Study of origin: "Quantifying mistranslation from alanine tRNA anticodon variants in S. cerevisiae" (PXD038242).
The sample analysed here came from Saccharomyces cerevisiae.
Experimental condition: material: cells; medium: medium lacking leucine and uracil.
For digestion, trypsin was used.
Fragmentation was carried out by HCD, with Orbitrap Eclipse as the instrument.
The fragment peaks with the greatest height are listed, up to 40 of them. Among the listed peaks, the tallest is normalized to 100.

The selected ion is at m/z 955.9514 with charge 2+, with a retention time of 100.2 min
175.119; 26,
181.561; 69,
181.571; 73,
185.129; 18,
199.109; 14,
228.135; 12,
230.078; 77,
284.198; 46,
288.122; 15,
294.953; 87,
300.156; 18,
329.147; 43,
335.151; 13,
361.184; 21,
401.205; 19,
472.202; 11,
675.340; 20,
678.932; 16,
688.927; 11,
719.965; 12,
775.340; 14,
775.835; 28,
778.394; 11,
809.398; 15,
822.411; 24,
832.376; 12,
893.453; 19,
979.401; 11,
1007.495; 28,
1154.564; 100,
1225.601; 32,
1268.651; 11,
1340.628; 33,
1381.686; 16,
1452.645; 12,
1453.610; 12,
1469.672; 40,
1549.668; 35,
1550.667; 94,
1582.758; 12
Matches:
1. DNVLEDAFNAFNSIGER (prob. 99%)
Modifications: none | Molecular formula: C82H123N23O30 | Bonds covered: 12 of 16 | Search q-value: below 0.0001 | Source protein: E3 ubiquitin-protein ligase HUL5 (HUL5, P53119) | Organism: Saccharomyces cerevisiae | Neutral mass: 1909.888 Da
Ions assigned:
175.119: y1
361.184: y3
675.340: y6
822.411: y7
893.453: y8
1007.495: y9
1154.564: y10
1225.601: y11
1340.628: y12
1469.672: y13
1582.758: y14
230.078: b2
329.147: b3
1452.645: y13-NH3
300.156: int IGE